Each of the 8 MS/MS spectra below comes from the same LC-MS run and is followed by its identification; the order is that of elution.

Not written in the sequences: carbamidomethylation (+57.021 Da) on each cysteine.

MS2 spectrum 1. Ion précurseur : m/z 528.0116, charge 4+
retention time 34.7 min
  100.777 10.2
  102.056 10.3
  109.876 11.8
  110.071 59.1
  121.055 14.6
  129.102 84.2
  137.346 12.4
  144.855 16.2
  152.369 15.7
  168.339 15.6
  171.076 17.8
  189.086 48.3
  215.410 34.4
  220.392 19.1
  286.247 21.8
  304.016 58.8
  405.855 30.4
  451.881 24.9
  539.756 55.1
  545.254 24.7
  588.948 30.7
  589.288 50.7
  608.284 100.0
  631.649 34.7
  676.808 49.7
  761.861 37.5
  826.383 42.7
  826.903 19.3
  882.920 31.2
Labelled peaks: 110.071 = immonium H | 189.086 = a2 | 405.855 = y9+++ | 539.756 = y8++ | 588.948 = y14+++ | 589.288 = y14+++ 13C | 608.284 = y9++ | 631.649 = y15+++ | 676.808 = y10++ | 761.861 = y12++ | 826.383 = y13++ | 882.920 = y14++
Proposed peptide: SEKLEGLHHNEFNRNER
Conf.: fairly high
Mods: none
Calculated monoisotopic mass: 2108.0148 Da
Precursor error: +1.2 ppm
Share of listed intensity explained: 58%
Source protein: Hydrogenase accessory protein HypB (hypB, A0AAI8QFP2)

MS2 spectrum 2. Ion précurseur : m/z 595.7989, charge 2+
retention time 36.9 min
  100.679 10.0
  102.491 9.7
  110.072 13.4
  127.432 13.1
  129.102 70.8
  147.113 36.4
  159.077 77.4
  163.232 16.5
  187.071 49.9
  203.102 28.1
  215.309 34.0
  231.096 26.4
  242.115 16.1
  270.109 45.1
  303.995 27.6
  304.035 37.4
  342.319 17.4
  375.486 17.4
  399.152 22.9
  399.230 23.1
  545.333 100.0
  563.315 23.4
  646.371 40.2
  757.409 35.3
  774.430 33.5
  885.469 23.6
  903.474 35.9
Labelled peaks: 129.102 = y1-H2O | 147.113 = y1 | 159.077 = a2 | 187.071 = b2 | 203.102 = internal TE-CO | 231.096 = internal TE | 270.109 = b3-H2O | 399.152 = b4-H2O | 545.333 = y5 | 646.371 = y6 | 757.409 = y7-NH3 | 774.430 = y7 | 885.469 = y8-H2O | 903.474 = y8
Proposed peptide: DATEQTPSTLK
Conf.: high
Mods: none
Calculated monoisotopic mass: 1189.5826 Da
Precursor error: +0.5 ppm
Share of listed intensity explained: 71%
Source protein: Large ribosomal subunit protein bL12 (rplL, A0AAI8MNQ1)

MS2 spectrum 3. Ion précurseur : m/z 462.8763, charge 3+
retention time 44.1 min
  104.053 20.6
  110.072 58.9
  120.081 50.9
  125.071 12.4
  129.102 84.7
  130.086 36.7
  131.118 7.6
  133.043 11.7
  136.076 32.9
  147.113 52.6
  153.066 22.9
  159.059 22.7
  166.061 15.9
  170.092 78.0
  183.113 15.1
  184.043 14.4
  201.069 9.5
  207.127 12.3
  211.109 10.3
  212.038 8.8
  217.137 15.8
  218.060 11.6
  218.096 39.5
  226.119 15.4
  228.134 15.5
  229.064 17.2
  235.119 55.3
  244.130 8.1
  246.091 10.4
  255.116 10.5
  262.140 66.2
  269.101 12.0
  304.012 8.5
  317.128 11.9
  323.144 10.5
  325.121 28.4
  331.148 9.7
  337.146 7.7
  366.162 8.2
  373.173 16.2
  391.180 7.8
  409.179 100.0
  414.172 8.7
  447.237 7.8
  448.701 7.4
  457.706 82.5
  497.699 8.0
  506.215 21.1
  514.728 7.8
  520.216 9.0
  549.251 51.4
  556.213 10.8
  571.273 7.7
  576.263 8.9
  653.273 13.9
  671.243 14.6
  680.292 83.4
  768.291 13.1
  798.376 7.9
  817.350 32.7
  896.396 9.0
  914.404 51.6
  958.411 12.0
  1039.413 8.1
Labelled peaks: 104.053 = immonium M | 110.072 = immonium H | 129.102 = y1-H2O | 130.086 = y1-NH3 | 147.113 = y1 | 218.096 = a2 | 228.134 = internal LN | 229.064 = b2-NH3 | 235.119 = internal PH | 244.130 = y2-H2O | 246.091 = b2 | 262.140 = y2 | 366.162 = internal PHM | 373.173 = y3-H2O | 391.180 = y3 | 409.179 = y7++ | 448.701 = y8-H2O++ | 457.706 = y8++ | 506.215 = y9-NH3++ | 514.728 = y9++ | 549.251 = y5 | 571.273 = y10++ | 653.273 = internal PHMSAE | 680.292 = y6 | 817.350 = y7 | 896.396 = y8-H2O | 914.404 = y8
Proposed peptide: NMLNPHMSAEDK
Conf.: high
Mods: none
Calculated monoisotopic mass: 1385.6068 Da
Precursor error: +0.2 ppm
Share of listed intensity explained: 63%
Source protein: Aspartate ammonia-lyase (aspA, A0AAI8QH55)

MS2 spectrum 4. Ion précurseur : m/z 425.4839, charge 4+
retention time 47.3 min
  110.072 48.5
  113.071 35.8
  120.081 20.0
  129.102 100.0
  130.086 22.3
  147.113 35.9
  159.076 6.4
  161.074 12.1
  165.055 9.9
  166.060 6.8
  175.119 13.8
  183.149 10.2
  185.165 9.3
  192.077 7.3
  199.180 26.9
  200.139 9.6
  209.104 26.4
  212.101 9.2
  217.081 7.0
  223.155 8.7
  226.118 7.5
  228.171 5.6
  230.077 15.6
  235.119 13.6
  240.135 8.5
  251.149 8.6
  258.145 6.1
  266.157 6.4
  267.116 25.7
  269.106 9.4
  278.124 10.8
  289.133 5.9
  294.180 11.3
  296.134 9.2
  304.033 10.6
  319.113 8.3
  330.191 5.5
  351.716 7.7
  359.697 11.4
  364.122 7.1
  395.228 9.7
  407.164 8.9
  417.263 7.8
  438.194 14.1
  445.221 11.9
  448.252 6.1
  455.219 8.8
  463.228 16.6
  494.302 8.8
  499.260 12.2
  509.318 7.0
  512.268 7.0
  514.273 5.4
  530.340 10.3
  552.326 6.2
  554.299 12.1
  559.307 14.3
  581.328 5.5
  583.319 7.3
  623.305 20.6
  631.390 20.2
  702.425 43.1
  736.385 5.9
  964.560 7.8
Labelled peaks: 175.119 = y1 | 226.118 = b2-H2O | 351.716 = y6++ | 417.263 = y3 | 438.194 = b4-NH3 | 455.219 = b4 | 499.260 = b9++ | 514.273 = y9-NH3++ | 530.340 = y4 | 554.299 = b5 | 631.390 = y5 | 702.425 = y6
Proposed peptide: DKPNVTDNIATINKR
Conf.: high
Mods: none
Calculated monoisotopic mass: 1697.9060 Da
Precursor error: +0.3 ppm
Share of listed intensity explained: 18%

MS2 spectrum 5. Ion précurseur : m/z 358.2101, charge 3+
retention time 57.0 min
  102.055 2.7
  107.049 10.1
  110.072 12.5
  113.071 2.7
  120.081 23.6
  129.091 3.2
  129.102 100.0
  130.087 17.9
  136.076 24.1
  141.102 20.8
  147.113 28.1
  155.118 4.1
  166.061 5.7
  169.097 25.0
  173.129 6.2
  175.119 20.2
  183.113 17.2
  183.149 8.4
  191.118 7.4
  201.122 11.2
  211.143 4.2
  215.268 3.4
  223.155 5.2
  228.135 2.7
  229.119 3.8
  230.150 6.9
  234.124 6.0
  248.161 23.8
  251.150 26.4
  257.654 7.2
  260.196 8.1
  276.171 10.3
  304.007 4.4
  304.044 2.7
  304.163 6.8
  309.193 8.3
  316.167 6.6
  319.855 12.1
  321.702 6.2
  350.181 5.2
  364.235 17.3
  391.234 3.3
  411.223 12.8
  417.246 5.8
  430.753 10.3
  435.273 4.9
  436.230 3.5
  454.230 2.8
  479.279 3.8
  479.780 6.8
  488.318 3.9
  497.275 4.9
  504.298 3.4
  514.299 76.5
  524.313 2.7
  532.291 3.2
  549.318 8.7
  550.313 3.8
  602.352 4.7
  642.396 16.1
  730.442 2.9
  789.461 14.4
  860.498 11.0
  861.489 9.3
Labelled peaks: 110.072 = immonium H | 129.102 = y1-H2O | 130.087 = y1-NH3 | 136.076 = immonium Y | 147.113 = y1 | 223.155 = a2 | 230.150 = y2-H2O | 248.161 = y2 | 251.150 = b2 | 364.235 = b3 | 411.223 = y3 | 435.273 = b4 | 436.230 = internal HIAN | 524.313 = y4 | 532.291 = b5-NH3 | 549.318 = b5
Proposed peptide: IHIANLYTK
Conf.: high
Mods: none
Calculated monoisotopic mass: 1071.6077 Da
Precursor error: +0.7 ppm
Share of listed intensity explained: 40%
Source protein: Acyl-CoA dehydrogenase (HCBAA847_0506, A0AAI8QGJ6)

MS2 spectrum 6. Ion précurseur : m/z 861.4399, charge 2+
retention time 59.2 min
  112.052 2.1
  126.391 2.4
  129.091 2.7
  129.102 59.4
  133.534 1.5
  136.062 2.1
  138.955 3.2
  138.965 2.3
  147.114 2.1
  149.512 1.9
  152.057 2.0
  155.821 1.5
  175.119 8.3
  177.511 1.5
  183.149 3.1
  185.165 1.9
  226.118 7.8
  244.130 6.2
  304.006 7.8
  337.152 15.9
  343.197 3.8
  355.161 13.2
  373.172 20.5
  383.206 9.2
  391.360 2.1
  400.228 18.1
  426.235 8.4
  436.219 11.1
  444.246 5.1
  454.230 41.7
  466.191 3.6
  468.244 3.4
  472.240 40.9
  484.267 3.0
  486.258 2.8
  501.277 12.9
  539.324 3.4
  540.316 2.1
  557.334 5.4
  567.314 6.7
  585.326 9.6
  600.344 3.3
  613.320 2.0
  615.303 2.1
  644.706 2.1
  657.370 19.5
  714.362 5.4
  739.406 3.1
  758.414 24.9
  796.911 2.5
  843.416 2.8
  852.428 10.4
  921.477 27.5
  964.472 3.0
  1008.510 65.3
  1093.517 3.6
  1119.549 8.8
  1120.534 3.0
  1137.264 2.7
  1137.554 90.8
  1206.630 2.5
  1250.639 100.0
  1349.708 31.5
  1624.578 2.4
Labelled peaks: 175.119 = y1 | 226.118 = internal PQ | 244.130 = internal DK | 343.197 = internal DKV | 355.161 = b3-H2O | 373.172 = b3 | 383.206 = y3-NH3 | 400.228 = y3 | 426.235 = internal VTPQ | 444.246 = a4 | 454.230 = b4-H2O | 472.240 = b4 | 501.277 = y4 | 557.334 = a5 | 567.314 = b5-H2O | 585.326 = b5 | 600.344 = y5 | 657.370 = y6 | 714.362 = b6 | 739.406 = y13++ | 758.414 = y7 | 796.911 = y14++ | 852.428 = precursor-H2O++ | 921.477 = y8 | 964.472 = b8 | 1008.510 = y9 | 1119.549 = y10-H2O | 1120.534 = y10-NH3 | 1137.554 = y10 | 1250.639 = y11 | 1349.708 = y12
Proposed peptide: EDKVIESYTGVTPQR
Conf.: high
Mods: none
Calculated monoisotopic mass: 1720.8632 Da
Precursor error: +1.2 ppm
Share of listed intensity explained: 79%
Source protein: Fumarate reductase cytochrome b subunit (frdC, A0AAI8MQR2)

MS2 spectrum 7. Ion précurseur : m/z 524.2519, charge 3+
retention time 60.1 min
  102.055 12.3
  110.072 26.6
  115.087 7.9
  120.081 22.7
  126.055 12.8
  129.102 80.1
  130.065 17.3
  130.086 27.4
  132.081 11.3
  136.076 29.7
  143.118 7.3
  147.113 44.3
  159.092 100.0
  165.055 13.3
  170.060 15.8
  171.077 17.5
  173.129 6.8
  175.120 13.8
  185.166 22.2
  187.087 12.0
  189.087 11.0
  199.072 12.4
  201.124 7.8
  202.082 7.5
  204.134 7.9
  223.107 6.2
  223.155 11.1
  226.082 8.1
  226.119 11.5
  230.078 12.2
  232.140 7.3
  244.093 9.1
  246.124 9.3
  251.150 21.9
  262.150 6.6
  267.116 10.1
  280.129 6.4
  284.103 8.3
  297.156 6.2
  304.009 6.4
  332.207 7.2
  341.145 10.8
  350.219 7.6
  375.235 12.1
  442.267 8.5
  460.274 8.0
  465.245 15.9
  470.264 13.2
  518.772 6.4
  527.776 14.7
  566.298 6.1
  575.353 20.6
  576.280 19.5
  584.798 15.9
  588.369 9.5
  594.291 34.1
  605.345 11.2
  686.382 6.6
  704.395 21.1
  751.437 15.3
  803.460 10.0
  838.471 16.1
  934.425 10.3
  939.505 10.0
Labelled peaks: 102.055 = a1 | 129.102 = y1-H2O | 130.086 = y1-NH3 | 136.076 = immonium Y | 147.113 = y1 | 159.092 = immonium W | 189.087 = a2 | 199.072 = b2-H2O | 442.267 = y4-H2O | 460.274 = y4 | 470.264 = y8++ | 518.772 = y9-H2O++ | 527.776 = y9++ | 576.280 = y10-NH3++ | 584.798 = y10++ | 588.369 = y5 | 751.437 = y6 | 838.471 = y7 | 939.505 = y8
Proposed peptide: ESWNDTSYKEALK
Conf.: high
Mods: none
Calculated monoisotopic mass: 1569.7311 Da
Precursor error: +1.8 ppm
Share of listed intensity explained: 45%
Source protein: Coproporphyrinogen-III oxidase (hemN_1, A0AAI8QFA6)

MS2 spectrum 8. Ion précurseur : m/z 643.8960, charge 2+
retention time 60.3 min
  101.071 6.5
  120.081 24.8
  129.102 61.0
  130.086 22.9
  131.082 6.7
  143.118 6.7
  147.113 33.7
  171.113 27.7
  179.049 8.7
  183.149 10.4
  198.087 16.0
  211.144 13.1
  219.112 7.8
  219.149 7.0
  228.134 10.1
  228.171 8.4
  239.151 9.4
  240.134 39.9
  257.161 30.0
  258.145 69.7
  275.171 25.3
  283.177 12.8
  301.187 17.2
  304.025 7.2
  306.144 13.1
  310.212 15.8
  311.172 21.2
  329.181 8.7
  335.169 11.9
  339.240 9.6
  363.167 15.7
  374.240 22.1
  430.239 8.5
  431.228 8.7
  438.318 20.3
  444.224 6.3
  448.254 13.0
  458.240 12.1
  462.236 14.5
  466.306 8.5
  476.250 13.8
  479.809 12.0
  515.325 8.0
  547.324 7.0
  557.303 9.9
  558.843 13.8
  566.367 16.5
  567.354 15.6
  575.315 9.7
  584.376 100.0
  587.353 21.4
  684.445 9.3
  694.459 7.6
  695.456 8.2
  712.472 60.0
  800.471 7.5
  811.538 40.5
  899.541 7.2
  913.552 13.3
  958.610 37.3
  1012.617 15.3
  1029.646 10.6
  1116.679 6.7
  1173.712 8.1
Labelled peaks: 101.071 = immonium Q | 120.081 = immonium F | 129.102 = y1-H2O | 130.086 = y1-NH3 | 143.118 = a2 | 147.113 = y1 | 171.113 = b2 | 183.149 = internal PI-CO | 211.144 = internal PI | 219.112 = internal AF | 228.134 = internal VQ | 228.171 = internal VK | 240.134 = b3-H2O | 257.161 = y2-H2O | 258.145 = b3 | 275.171 = y2 | 301.187 = a4 | 306.144 = internal SAF | 310.212 = internal PIV | 311.172 = b4-H2O | 329.181 = b4 | 339.240 = internal KPI | 363.167 = internal GSAF | 374.240 = y3 | 448.254 = a5 | 458.240 = b5-H2O | 476.250 = b5 | 479.809 = y8++ | 515.325 = y9++ | 547.324 = a6 | 557.303 = b6-H2O | 558.843 = y10++ | 567.354 = y5-NH3 | 575.315 = b6 | 584.376 = y5 | 587.353 = y11++ | 712.472 = y6 | 800.471 = b8 | 811.538 = y7 | 913.552 = b9 | 958.610 = y8 | 1012.617 = b10 | 1029.646 = y9 | 1116.679 = y10
Proposed peptide: LGSAFVKPIVQK
Conf.: high
Mods: none
Calculated monoisotopic mass: 1285.7758 Da
Precursor error: +1.3 ppm
Share of listed intensity explained: 82%
Source protein: DNA gyrase subunit B (gyrB, A0AAI8QI99)

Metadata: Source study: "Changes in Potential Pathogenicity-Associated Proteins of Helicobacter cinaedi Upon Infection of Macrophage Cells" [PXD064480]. The sample was taken from Helicobacter cinaedi CCUG 18818 = ATCC BAA-847. Bacterial cells lysed in SDS/urea, reduced with DTT, alkylated with iodoacetamide, trypsin digested, StageTip desalted; nanoLC on 50 cm C18 column, Q Exactive HF-X DDA top-15 HCD; Mascot and X! Tandem search. Sample conditions: strain: ATCC BAA-847. Digest: trypsin.